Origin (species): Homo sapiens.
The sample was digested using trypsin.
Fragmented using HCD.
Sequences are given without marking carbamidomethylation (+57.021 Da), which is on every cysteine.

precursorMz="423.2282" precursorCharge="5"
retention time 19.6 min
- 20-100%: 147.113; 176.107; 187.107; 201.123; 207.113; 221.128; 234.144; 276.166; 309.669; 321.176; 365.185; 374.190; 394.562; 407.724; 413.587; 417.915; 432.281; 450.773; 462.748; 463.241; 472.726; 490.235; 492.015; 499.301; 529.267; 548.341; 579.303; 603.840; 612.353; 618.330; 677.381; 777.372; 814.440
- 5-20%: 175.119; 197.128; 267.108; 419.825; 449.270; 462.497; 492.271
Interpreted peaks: {"y1 +K": 147.113, "y2 +S": 234.144, "y3 +S": 321.176, "y4 +K": 449.270, "y5 +V": 548.341, "y6 +E": 677.381, "y7 +H": 814.440, "y7(2+)": 407.724, "y15(3+)": 579.303, "b8(2+)": 472.726, "b9(2+) +I": 529.267, "y8-H2O(2+)": 462.748, "y8-NH3(2+)": 463.241, "a2": 221.128, "precursor-NH3(5+)": 419.825}
Peptide: FTKDVSHEIIQHEVKSSK
Estimated confidence: 0.99
Modified residues: none; Formula: C93H150N26O30; Calculated monoisotopic mass: 2111.1011 Da; Matched intensity: 38%; Protein's organism: Homo sapiens